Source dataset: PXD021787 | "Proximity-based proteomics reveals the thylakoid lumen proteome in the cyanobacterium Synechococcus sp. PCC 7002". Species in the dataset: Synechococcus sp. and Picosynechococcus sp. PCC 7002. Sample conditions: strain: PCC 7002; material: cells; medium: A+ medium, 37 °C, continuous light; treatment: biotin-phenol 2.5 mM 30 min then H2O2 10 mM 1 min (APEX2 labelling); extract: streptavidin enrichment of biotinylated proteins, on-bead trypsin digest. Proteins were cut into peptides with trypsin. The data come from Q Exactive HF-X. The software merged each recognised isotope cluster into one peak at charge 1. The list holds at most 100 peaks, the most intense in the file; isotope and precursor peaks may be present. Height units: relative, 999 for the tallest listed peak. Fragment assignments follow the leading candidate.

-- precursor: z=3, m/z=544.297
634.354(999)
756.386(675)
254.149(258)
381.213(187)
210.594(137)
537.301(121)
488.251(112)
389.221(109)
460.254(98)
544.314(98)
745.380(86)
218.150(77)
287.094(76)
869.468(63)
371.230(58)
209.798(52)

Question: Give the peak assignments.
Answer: 218.150 = y2, 254.149 = int PGV, 371.230 = b3, 381.213 = y3, 488.251 = int PGVYA, 537.301 = y5, 634.354 = y6, 745.380 = y7-NH3, 756.386 = b7, 869.468 = b8

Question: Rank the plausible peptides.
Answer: KIEVNGDLQPGVYAK [99%]